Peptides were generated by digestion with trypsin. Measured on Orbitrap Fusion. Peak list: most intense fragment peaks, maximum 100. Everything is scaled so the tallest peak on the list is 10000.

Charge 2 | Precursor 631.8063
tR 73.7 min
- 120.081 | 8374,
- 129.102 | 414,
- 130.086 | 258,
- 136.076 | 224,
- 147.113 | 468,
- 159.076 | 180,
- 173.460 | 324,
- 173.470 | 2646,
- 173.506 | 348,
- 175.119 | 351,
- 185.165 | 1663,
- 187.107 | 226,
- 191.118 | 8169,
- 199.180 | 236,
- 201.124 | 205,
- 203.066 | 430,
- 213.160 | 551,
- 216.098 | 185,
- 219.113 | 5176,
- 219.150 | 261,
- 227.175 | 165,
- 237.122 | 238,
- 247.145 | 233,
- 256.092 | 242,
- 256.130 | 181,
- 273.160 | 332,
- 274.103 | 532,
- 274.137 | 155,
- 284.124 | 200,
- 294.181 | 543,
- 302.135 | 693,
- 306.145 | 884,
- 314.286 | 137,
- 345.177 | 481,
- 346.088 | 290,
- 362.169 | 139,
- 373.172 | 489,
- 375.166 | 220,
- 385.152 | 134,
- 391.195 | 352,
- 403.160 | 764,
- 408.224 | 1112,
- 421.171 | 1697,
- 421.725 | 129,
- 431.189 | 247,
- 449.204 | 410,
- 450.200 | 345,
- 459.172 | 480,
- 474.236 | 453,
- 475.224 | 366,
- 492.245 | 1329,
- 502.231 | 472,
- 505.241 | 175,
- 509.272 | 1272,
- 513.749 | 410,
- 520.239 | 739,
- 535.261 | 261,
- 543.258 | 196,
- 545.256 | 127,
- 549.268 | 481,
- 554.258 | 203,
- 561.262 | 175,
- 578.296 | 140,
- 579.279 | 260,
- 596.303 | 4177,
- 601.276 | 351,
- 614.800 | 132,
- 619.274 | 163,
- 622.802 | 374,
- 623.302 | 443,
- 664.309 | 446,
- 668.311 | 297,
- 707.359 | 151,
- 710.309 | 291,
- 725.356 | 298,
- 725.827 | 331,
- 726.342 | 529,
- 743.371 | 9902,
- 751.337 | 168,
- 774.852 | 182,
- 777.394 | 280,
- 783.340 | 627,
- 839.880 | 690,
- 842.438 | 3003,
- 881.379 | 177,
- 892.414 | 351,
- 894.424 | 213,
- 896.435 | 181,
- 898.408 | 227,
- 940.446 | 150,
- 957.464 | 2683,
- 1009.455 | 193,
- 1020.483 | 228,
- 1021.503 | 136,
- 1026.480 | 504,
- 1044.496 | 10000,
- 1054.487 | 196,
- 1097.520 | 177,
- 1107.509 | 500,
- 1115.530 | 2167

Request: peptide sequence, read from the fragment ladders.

Precursor at m/z 631.8063 and 2+, hence neutral mass 1261.598 Da.

From a start of water plus a proton (19.018), the y ions read from the C-terminal end:
y1 147.113: +128.095 = K
y2 294.181: +147.068 = F
y3 408.224: +114.043 = N
y4 509.272: +101.048 = T
y5 596.303: +87.031 = S
y6 743.371: +147.068 = F
y7 842.438: +99.067 = V
y8 957.464: +115.026 = D
y9 1044.496: +87.032 = S
y10 1115.530: +71.034 = A
Taking the last y ion from MH+ leaves 147.08 = F

b series read N-terminus first; origin at a proton (1.007):
b2 219.113: +218.106 = a gap, perhaps A + F
b3 306.145: +87.032 = S
b4 421.171: +115.026 = D
b5 520.239: +99.068 = V

Spectrum assigned to FASDVFSTNFK (calc. 1261.598 Da).

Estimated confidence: 99%
Labelled peaks: 147.113 y1+, 294.181 y2+, 408.224 y3+, 509.272 y4+, 596.303 y5+, 743.371 y6+, 842.438 y7+, 421.725 y7++, 957.464 y8+, 1044.496 y9+, 1115.530 y10+, 219.113 b2+, 306.145 b3+, 421.171 b4+, 520.239 b5+, 129.102 y1-H2O+, 130.086 y1-NH3+, 391.195 y3-NH3+, 492.245 y4-NH3+, 578.296 y5-H2O+, 579.279 y5-NH3+, 725.356 y6-H2O+, 726.342 y6-NH3+, 940.446 y8-NH3+, 1026.480 y9-H2O+, 513.749 y9-H2O++, 1097.520 y10-H2O+, 549.268 y10-H2O++, 403.160 b4-H2O+, 502.231 b5-H2O+, 191.118 a2+, 622.802 parent-H2O++, 159.076 AS internal, 203.066 SD internal, 216.098 TN internal, 219.150 VF-CO internal, 247.145 VF internal, 256.092 ASD-H2O internal, 274.103 ASD internal, 284.124 SDV-H2O internal, 302.135 SDV internal, 362.169 DVF internal, 373.172 ASDV internal, 449.204 SDVF internal, 450.200 FSTN internal, 120.081 immonium F, 623.302 parent-H2O++ isotope